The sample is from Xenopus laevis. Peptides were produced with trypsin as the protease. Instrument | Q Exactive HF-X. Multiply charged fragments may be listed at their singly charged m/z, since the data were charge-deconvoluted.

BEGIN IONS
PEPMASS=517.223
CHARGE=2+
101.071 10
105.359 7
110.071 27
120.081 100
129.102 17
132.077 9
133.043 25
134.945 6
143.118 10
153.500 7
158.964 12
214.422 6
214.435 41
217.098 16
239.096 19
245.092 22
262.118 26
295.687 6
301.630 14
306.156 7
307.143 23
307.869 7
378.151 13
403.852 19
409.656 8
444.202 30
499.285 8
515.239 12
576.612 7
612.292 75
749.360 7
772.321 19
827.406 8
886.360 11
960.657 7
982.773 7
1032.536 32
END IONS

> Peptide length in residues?
The peptide has 8 residues.

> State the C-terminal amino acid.
Lysine [K].

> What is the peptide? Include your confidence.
{"FNC[+57.0215]PAHC[+57.0215]K": 0.99}

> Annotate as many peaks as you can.
307.143,y2
444.202,y3
515.239,y4
612.292,y5
772.321,y6
886.360,y7
262.118,b2
129.102,y1-H2O
378.151,y6-NH3^2+
245.092,b2-NH3
306.156,PAH internal
110.071,immonium H
120.081,immonium F
133.043,immonium C(cam)

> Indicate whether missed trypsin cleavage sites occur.
The peptide contains none.

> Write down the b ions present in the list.
b2.